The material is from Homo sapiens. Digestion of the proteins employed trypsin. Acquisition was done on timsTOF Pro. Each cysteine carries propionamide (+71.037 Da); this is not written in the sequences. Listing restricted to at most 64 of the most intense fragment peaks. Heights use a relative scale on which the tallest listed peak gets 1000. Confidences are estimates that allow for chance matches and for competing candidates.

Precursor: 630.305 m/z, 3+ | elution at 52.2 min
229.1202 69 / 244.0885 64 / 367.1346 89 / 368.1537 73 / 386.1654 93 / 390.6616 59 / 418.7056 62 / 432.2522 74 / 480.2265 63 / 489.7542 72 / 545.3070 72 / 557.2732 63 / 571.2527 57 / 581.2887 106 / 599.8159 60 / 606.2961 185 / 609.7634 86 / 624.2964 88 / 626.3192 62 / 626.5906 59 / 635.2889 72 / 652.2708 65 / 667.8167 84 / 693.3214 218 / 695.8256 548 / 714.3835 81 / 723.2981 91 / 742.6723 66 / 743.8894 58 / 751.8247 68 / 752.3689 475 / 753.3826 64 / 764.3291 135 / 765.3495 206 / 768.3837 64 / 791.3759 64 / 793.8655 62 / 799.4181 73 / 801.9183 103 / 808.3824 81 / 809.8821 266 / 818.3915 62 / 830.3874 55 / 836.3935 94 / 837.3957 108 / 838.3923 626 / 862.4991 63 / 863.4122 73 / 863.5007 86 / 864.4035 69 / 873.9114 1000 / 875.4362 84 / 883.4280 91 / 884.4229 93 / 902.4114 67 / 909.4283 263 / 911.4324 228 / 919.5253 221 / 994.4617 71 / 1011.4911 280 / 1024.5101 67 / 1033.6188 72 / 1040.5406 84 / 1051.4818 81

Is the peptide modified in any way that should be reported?
Modifications to report: none.

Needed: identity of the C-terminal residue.
The residue is lysine (K).

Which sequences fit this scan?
{"AAAGDLGGDHLAFSCDVAK": "99%"}

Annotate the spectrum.
229.1202 (DL internal); 367.1346 (GGDH internal); 368.1537 (b5-H2O); 386.1654 (b5); 432.2522 (y4); 581.2887 (y10++); 606.2961 (y5); 624.2964 (p-H2O+++); 693.3214 (y6); 695.8256 (y13++); 752.3689 (y14++); 809.8821 (y15++); 838.3923 (y16++); 873.9114 (y17++); 909.4283 (y18++); 911.4324 (y8); 1024.5101 (y9)

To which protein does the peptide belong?
3-oxoacyl-[acyl-carrier-protein] reductase (CBR4, Q8N4T8), residues 41 to 59.

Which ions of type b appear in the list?
b5.

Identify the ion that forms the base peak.
m/z 873.9114 is identified as y17++, representing the last 17 residues (AGDLGGDHLAFSCDVAK), charge 2+.